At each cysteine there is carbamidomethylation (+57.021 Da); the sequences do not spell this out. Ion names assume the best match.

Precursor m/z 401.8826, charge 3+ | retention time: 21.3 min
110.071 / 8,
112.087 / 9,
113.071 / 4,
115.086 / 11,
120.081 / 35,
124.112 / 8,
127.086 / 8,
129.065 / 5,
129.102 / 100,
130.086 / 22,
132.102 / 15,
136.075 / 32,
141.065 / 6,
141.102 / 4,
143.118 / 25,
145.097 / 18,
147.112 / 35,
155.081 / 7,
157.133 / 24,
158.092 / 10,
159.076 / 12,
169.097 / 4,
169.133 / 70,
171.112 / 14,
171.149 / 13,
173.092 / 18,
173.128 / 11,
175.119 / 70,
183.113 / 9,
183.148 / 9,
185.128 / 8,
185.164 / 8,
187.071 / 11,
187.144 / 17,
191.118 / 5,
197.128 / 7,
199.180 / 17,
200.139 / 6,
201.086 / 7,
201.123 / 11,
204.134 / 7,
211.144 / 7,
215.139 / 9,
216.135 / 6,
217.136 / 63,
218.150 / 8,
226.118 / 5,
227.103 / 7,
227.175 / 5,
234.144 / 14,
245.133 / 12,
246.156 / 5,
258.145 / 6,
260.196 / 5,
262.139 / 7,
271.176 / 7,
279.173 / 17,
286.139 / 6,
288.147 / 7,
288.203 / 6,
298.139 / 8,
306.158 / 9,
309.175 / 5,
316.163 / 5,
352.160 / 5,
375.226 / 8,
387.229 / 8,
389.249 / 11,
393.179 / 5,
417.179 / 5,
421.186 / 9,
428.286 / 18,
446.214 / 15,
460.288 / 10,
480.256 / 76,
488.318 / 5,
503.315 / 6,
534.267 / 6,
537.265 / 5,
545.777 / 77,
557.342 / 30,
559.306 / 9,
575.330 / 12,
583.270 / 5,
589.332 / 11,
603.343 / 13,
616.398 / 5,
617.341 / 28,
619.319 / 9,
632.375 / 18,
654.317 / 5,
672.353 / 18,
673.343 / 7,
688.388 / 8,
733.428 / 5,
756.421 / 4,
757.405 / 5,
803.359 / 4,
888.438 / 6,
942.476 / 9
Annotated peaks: y1 = 175.119; y2 = 288.203; y3 = 389.249; y5 = 617.341; y5++ = 309.175; y6++ = 387.229; y8++ = 480.256; y9++ = 545.777; b2 = 245.133; y1-NH3 = 158.092; y2-NH3 = 271.176; y6-NH3 = 756.421; y8-NH3 = 942.476; y9-NH3++ = 537.265; a2 = 217.136; R-NH3 immonium = 112.087
Proposed sequence: IMGERPMTIR
Estimated probability: 0.99
Mods: none
Theoretical neutral mass: 1202.6264 Da
Error: -0.3 ppm
Matched intensity: 28%
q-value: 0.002
Neutral mass: 1202.626 Da

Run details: The study tests how 312 therapeutic compounds affect the metaproteomes of six ex vivo cultured human gut microbiota, looking at functional redundancy and antimicrobial resistance proteins. This deposit holds two label-free runs from the drug-screen plates. Ex vivo fecal microbiota cultured with drugs; proteins trypsin-digested; label-free nanoLC-MS/MS on C18 tip column, 1 h gradient, Orbitrap Exploris 480, DDA top-15 HCD. Experimental condition: organism: human gut metagenome; material: feces (ex vivo cultured gut microbiota). Proteolytic enzyme: trypsin. Which instrument and fragmentation? Orbitrap Exploris 480 and HCD.